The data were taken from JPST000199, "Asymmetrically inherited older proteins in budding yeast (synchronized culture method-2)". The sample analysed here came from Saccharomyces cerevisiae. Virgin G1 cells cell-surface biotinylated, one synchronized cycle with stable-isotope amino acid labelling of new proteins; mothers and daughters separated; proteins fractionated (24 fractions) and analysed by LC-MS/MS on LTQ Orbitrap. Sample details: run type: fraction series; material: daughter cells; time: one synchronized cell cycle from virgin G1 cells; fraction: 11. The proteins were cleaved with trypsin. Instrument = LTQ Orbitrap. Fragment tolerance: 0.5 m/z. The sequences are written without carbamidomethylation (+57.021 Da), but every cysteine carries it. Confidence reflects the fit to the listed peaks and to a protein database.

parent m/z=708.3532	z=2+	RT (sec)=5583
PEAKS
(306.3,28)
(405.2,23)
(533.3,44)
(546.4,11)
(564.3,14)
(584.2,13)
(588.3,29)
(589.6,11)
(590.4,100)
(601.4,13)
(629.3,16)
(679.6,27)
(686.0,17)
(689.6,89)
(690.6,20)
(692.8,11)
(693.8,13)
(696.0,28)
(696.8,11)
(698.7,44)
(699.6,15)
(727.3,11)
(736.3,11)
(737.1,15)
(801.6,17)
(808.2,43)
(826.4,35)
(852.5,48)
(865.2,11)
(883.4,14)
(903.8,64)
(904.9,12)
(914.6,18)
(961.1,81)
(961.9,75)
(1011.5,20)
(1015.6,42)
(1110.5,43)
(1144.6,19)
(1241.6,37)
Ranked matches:
* ASIEYYVGQVMR	0.99
PTMs: none
Monoisotopic mass: 1414.6915 Da
Share of listed intensity explained: 52%
Bond coverage: 10 of 11
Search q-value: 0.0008
From protein: Exosome complex exonuclease DIS3 (DIS3, Q08162)
Position in protein: 897-908
Protein's organism: Saccharomyces cerevisiae
Order not shown by the fragments: A1-S2
Fragment ions:
y2	306.3
y3	405.2
y4	533.3
b5-H2O	546.4
b5	564.3
y5	590.4
y10++	629.3
y6	689.6
y6 iso1	690.6
b6	727.3
b7	826.4
y7	852.5
b8	883.4
b9	1011.5
y8	1015.6
b10	1110.5
y9	1144.6
b11	1241.6